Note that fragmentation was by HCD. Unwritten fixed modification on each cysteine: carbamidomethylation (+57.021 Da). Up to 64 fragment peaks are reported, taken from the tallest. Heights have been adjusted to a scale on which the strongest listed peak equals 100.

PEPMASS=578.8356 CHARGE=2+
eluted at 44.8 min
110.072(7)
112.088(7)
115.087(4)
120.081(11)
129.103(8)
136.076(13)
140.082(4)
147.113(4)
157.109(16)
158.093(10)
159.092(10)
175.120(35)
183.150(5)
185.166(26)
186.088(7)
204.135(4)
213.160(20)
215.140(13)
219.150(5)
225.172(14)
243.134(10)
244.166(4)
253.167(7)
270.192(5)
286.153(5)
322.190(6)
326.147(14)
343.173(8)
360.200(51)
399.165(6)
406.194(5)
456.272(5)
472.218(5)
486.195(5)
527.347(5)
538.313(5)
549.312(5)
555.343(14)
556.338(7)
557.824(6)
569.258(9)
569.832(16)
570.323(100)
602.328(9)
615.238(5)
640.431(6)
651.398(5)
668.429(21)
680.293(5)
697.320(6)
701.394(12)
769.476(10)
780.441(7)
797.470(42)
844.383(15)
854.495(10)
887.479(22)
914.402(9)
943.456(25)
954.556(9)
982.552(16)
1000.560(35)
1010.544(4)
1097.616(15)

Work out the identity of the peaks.
y1+ at 175.120, y3+ at 360.200, y5+ at 602.328, y6+ at 701.394, y7+ at 887.479, y8+ at 1000.560, b2+ at 270.192, b3+ at 456.272, b4+ at 555.343, b5+ at 668.429, b6+ at 797.470, b7+ at 854.495, b8+ at 982.552, y1-H2O+ at 157.109, y1-NH3+ at 158.093, y2-NH3+ at 286.153, y3-NH3+ at 343.173, y4-NH3+ at 472.218, b2-NH3+ at 253.167, b4-NH3+ at 538.313, b5-NH3+ at 651.398, b6-NH3+ at 780.441, a4+ at 527.347, a5+ at 640.431, a6+ at 769.476, a8+ at 954.556, precursor-H2O++ at 569.832, precursor-NH3++ at 570.323, VL-CO internal at 185.166, GQ internal at 186.088, VL internal at 213.160, LE-CO internal at 215.140, LE internal at 243.134, imm R-NH3 at 112.088, imm W at 159.092

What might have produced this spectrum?
RLWVLEGQR (confidence 99%)

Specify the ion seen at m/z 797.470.
Assignment for m/z 797.470: b6+, i.e. the first 6 residues (RLWVLE), charge 1+.

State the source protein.
Leucine-rich repeat and fibronectin type-III domain-containing protein 4 (LRFN4, Q6PJG9), residues 289 to 297.

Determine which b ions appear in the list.
b2, b3, b4, b5, b6, b7 and b8.